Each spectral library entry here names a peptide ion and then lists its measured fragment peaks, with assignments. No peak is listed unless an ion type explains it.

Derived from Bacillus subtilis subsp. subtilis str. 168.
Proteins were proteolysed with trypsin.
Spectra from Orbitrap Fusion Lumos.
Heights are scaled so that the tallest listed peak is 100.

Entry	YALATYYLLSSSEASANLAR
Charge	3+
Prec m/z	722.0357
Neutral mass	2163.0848
#mz,Abundance,label
175.119,11,y1
201.123,6,internal LS
207.113,18,a2
217.082,10,internal SE
228.135,6,internal NL
235.108,36,b2
246.156,15,y2
327.133,8,internal YY
348.192,17,b3
351.699,5,y7 2+
359.240,14,y3
419.229,11,b4
473.283,27,y4
502.265,5,b5-H2O
520.276,9,b5
544.320,50,y5
546.768,11,y11 2+
631.352,100,y6
665.330,10,b6-H2O
683.340,16,b6
702.389,89,y7
716.032,12,parent-H2O 3+
716.364,26,parent-NH3 3+
828.392,11,b7-H2O
831.432,37,y8
846.404,23,b7
900.454,9,y9-H2O
918.463,30,y9
941.477,13,b8-H2O
959.488,35,b8
965.500,9,y18 2+
1005.496,26,y10
1054.564,7,b9-H2O
1072.569,21,b9
1074.512,5,y11-H2O
1092.527,42,y11
1205.612,15,y12
Confidence: 99%

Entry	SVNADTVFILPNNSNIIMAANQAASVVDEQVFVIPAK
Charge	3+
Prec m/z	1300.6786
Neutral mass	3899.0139
#mz,Abundance,label
315.203,100,y3
428.287,45,y4
487.214,6,b5
527.355,8,y5
570.254,5,b6-H2O
588.262,5,b6
669.320,20,b7-H2O
674.424,8,y6
687.330,6,b7
773.492,5,y7
816.388,10,b8-H2O
834.401,8,b8
901.554,4,y8
929.471,17,b9-H2O
947.483,36,b9
1030.595,7,y9
1042.557,15,b10-H2O
1060.567,28,b10
1145.620,18,y10
1244.689,32,y11
1343.756,7,y12
1420.734,27,y27 2+
1421.236,55,y27 2+ M+1
1430.789,11,y13
1431.792,17,y13 M+1
1477.277,14,y28 2+
1501.828,12,y14
1502.825,12,y14 M+1
1572.865,9,y15
1814.954,5,y17
1815.967,7,y17 M+1
Confidence: 99%